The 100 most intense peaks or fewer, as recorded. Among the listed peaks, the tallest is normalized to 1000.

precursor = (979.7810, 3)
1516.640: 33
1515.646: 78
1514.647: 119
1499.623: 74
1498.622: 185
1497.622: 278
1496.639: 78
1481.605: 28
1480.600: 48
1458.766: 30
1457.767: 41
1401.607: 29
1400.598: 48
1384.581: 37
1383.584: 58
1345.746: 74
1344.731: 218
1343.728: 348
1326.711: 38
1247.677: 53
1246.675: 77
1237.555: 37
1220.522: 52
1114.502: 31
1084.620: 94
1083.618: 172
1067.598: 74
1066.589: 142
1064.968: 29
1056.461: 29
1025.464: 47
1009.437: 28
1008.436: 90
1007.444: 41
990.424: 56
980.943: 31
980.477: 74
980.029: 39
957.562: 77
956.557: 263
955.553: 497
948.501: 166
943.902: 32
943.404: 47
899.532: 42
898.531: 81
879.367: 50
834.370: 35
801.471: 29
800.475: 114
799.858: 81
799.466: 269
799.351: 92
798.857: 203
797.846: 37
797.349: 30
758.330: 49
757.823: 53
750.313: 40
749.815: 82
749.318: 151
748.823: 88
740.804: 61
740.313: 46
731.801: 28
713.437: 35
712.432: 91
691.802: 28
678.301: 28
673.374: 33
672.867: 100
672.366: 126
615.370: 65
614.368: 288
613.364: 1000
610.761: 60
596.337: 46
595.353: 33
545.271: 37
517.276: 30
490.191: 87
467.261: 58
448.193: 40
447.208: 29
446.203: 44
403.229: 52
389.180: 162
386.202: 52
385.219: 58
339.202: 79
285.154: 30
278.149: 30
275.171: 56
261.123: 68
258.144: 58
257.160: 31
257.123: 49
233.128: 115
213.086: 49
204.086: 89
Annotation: 275.17 -> y2; 403.23 -> y3; 613.36 -> y5; 712.43 -> y6; 799.47 -> y7; 898.53 -> y8; 955.55 -> y9; 1083.62 -> y10; 1246.68 -> y11; 1343.73 -> y12; 672.37 -> y12^2+; 1457.77 -> y13; 257.12 -> b2; 257.16 -> y2-18; 258.14 -> y2-17; 385.22 -> y3-18; 386.20 -> y3-17; 596.34 -> y5-17; 1066.59 -> y10-17; 1326.71 -> y12-17; 448.19 -> b4-17; 834.37 -> b7-17; 1007.44 -> b9-98; 691.80 -> b12-98^2+; 1496.64 -> b13-98; 748.82 -> b13-98^2+; 797.35 -> b14-98^2+; 213.09 -> int. PD; 233.13 -> int. PY-28; 261.12 -> int. PY; 285.15 -> int. QGV; 339.20 -> int. PLQ; 389.18 -> int. PYQ; 446.20 -> int. PYQG; 467.26 -> int. PLQQ; 490.19 -> int. PDYN; 545.27 -> int. PYQGV; 614.37 -> y5 iso1; 615.37 -> y5 iso2; 672.87 -> y12^2+ iso1; 673.37 -> y12^2+ iso2; 713.44 -> y6 iso1; 749.32 -> b13-98^2+ iso1; 749.82 -> b13-98^2+ iso2; 750.31 -> b13-98^2+ iso3; 797.85 -> b14-98^2+ iso1; 800.48 -> y7 iso1; 801.47 -> y7 iso2; 899.53 -> y8 iso1; 956.56 -> y9 iso1; 957.56 -> y9 iso2; 1067.60 -> y10-17 iso1; 1084.62 -> y10 iso1; 1247.68 -> y11 iso1; 1344.73 -> y12 iso1; 1345.75 -> y12 iso2; 1458.77 -> y13 iso1
Peptide call: QQAHKEESS[Phospho]PDYNPYQGVSVPLQQK 95%
Chemical formula: C124H190N35O46P | Error: -4.4 ppm | Matched intensity: 69% | Measured neutral mass: 2936.321 Da | Order taken from the database: A3-Y12, P21-L22, Q24-K25

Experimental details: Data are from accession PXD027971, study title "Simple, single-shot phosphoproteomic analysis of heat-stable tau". The study's record names Macaca mulatta and Rattus norvegicus. Conditions of this sample: material: dorsolateral prefrontal cortex; time: 25.3 years of age; age group: aged; extract: heat-stable fraction, total lysate (unenriched). Proteolysis: trypsin. MS used: Q Exactive.